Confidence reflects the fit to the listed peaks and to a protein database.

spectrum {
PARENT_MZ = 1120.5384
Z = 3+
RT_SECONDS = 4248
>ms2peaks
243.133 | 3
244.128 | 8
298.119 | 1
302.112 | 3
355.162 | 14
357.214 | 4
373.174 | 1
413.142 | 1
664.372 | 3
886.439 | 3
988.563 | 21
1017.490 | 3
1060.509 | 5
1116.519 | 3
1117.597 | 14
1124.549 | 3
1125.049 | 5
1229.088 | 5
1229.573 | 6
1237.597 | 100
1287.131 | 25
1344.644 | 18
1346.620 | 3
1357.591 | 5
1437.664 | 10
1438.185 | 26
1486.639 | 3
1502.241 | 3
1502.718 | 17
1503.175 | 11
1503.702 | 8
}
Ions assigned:
- y22^2, 1237.597
- y23^2, 1287.131
- y9, 988.563
- y24^2, 1344.644
- y13-17, 1502.718
- y10, 1117.597
- internal PEQ, 355.162
- y25^2, 1437.664
- b3, 244.128
- y22-17^2, 1229.088
- y19^2, 1060.509
- y20^2+i, 1125.049
- b4, 357.214
- y20^2, 1124.549
- y6, 664.372
- internal IE, 243.133
- b8, 886.439
- internal WD, 302.112
Peptide: GSVIEWDVPEQSAGQQEMRDEPQVGGIYVR
How sure: high, 90%
Elemental formula: C144H223N41O50S
Calculated monoisotopic mass: 3358.5888 Da
Intensity explained: 78%
Bonds covered: 11 of 29
Observed mass: 3358.593 Da

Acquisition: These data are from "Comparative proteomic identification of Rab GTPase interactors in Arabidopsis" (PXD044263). Organism: Arabidopsis thaliana. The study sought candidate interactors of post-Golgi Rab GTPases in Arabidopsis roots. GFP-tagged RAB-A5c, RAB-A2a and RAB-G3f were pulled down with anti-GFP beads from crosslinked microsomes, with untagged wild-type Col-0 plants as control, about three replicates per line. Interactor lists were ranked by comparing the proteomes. Digestion protease: trypsin. MS/MS acquired on Q Exactive.